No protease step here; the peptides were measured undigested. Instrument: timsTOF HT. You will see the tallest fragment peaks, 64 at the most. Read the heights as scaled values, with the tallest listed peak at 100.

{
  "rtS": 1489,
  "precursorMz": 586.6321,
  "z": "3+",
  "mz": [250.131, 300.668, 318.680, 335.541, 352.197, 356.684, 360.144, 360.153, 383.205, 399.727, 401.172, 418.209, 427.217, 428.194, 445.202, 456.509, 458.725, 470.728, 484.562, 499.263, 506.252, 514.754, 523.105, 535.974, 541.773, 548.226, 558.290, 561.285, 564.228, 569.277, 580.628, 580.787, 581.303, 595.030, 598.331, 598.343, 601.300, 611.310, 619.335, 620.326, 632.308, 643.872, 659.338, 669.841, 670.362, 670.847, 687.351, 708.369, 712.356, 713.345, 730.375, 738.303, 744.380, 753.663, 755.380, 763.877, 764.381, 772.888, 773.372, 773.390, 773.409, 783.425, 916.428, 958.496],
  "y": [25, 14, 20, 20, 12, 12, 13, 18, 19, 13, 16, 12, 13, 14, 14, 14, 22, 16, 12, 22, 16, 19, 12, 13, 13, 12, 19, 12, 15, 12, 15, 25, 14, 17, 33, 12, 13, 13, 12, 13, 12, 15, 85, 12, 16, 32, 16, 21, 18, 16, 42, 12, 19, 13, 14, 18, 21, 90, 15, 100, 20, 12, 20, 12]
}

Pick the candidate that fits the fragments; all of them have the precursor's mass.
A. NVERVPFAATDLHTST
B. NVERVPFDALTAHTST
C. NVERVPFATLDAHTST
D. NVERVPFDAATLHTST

Select D (NVERVPFDAATLHTST).

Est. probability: 99%
Peak identities:
y14++ 13C 773.39
y14++ 772.89
y6 659.34
y7 730.38
b5 598.33
y11++ 580.79
b4++ 250.13
b4 499.26
y9++ 458.73
y14-NH3++ 764.38
y13++ 708.37
y9 916.43
b9++ 514.75
y5 558.29
int(PFD) 360.15
y7-H2O 712.36
y14-H2O++ 763.88
b8-NH3++ 470.73
b9-NH3++ 506.25
precursor-H2O+++ 580.63
b5-NH3 581.30
y4 445.20
b10-NH3++ 541.77
y7-H2O++ 356.68
int(TLH) 352.20